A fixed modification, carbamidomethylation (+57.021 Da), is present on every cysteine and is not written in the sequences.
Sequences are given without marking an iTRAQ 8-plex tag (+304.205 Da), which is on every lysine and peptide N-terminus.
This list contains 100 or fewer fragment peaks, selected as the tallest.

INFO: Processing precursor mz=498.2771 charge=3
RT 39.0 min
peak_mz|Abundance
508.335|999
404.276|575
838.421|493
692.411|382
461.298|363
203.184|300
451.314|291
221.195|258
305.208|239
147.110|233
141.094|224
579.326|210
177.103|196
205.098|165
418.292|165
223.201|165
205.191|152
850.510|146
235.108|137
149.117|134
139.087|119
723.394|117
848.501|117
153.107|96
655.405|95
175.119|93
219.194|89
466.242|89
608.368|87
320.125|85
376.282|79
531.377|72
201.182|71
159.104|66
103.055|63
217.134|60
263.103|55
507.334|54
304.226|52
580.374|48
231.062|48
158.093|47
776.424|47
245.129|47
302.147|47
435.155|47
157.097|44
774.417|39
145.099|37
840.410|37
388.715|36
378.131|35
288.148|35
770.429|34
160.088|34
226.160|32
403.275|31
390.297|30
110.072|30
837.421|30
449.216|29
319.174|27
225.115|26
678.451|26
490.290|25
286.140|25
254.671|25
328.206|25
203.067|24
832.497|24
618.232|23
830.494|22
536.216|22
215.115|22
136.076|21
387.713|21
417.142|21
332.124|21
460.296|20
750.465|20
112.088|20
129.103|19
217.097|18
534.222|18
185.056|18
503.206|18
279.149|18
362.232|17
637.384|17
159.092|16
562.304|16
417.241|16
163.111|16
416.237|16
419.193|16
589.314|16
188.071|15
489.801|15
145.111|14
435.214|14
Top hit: VGFDDFGK (confidence 0.99)
Precursor error: -5.9 ppm
Explained intensity: 39%
Bonds covered: 7 of 7
Taxon: Penaeus vannamei
Order not shown by the fragments: none
Ions assigned: 226.160 -> y1 2+; 254.671 -> y2 2+; 305.208 -> intact tag; 328.206 -> y3 2+; 376.282 -> a1; 404.276 -> b1; 451.314 -> y1; 461.298 -> b2; 508.335 -> y2; 580.374 -> a3; 608.368 -> b3; 655.405 -> y3; 723.394 -> b4; 770.429 -> y4; 838.421 -> b5

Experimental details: The sample material stems from Penaeus vannamei. Sample details: material: hepatopancreas; treatment: white spot syndrome virus infection; time: 12 h post infection. Peptides were produced with trypsin as the protease. Mass spectrometer used: Q Exactive HF.